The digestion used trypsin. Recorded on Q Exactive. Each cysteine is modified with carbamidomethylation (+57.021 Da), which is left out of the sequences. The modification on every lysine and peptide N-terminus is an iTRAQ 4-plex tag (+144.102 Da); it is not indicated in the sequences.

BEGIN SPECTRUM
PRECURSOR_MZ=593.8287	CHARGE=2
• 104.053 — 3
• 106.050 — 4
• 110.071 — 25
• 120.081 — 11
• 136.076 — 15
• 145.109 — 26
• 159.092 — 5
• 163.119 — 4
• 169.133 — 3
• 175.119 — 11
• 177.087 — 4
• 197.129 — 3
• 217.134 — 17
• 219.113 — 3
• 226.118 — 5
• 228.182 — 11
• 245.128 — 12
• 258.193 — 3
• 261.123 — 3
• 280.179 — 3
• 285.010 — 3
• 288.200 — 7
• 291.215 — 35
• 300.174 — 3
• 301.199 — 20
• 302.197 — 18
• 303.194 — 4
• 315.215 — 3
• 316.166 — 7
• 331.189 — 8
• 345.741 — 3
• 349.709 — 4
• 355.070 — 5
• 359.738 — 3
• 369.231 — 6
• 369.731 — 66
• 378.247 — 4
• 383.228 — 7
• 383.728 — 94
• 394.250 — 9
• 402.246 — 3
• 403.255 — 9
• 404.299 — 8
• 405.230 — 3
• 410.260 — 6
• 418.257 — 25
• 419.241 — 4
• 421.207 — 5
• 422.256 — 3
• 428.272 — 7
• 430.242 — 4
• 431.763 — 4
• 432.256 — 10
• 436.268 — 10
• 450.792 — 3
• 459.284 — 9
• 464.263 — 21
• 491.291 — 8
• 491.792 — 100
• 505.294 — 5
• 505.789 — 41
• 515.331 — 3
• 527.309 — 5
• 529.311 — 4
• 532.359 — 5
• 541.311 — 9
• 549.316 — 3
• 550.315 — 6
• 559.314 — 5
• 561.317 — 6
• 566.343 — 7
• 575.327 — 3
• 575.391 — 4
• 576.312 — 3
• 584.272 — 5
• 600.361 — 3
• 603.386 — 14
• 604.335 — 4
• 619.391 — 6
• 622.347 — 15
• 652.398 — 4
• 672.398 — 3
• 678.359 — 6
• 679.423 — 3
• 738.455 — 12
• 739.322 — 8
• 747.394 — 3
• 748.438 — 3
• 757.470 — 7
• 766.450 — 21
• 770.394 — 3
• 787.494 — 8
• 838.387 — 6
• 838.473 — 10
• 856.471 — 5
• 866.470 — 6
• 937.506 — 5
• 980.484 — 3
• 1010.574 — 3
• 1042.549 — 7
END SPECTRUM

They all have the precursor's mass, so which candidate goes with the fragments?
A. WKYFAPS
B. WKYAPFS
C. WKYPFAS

Option C: WKYPFAS. b and y ions matched to peaks: 8 for A, 9 for B and 12 for C.

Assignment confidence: confident, 99%
Fragment annotation:
- 106.05: y_1
- 177.09: y_2
- 421.21: y_4
- 584.27: y_5
- 856.47: y_6
- 331.19: b_1
- 603.39: b_2
- 766.45: b_3
- 432.26: b_4++
- 1010.57: b_5
- 505.79: b_5++
- 541.31: b_6++
- 748.44: b_3-H2O
- 303.19: a_1
- 575.39: a_2
- 738.46: a_3
- 120.08: immonium F
- 136.08: immonium Y
- 159.09: immonium W
- 145.11: tag ion